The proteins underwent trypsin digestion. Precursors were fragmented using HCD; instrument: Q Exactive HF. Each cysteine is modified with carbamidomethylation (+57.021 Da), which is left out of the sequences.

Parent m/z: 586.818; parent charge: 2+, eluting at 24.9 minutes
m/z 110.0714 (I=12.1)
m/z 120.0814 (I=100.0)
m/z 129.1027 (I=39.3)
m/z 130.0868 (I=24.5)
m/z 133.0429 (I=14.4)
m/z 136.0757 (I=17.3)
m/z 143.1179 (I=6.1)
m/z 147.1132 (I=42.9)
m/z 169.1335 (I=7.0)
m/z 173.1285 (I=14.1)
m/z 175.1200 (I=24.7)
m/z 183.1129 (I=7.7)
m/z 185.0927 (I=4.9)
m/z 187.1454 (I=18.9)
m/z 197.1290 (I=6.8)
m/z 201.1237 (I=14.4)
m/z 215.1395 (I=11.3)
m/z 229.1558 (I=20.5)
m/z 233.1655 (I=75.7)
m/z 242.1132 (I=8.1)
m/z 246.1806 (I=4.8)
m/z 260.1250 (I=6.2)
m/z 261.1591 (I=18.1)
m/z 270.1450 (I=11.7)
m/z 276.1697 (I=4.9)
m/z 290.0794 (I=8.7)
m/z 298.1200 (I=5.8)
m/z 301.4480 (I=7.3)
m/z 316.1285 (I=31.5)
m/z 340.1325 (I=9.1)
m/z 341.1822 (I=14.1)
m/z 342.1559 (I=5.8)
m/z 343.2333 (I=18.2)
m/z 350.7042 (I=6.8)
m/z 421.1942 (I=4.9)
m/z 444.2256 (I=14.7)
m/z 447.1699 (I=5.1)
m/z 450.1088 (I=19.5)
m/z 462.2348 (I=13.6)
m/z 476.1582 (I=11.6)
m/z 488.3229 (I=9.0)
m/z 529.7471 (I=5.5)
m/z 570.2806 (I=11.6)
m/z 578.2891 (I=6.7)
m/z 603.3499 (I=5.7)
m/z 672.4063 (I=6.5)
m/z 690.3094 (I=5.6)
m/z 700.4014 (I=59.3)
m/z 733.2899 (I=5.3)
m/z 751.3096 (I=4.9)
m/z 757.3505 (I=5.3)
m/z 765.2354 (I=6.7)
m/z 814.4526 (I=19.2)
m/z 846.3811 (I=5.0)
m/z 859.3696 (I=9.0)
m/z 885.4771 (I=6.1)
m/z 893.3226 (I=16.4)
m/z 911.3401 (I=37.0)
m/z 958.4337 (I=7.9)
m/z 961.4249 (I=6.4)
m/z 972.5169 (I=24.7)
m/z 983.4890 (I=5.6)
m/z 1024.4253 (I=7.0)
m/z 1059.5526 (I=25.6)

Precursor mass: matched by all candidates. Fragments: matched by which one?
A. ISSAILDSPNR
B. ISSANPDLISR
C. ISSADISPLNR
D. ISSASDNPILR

B, peptide ISSANPDLISR.

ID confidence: very strong, 99%
Fragment assignments: y6 at 700.4014, y10 at 1059.5526, y1 at 175.1200, y9 at 972.5169, y7 at 814.4526, b2 at 201.1237, b4-18 at 341.1822, a2 at 173.1285, b3-18 at 270.1450, y4 at 488.3229, b2-18 at 183.1129, y6^2+ at 350.7042, y8 at 885.4771, y5 at 603.3499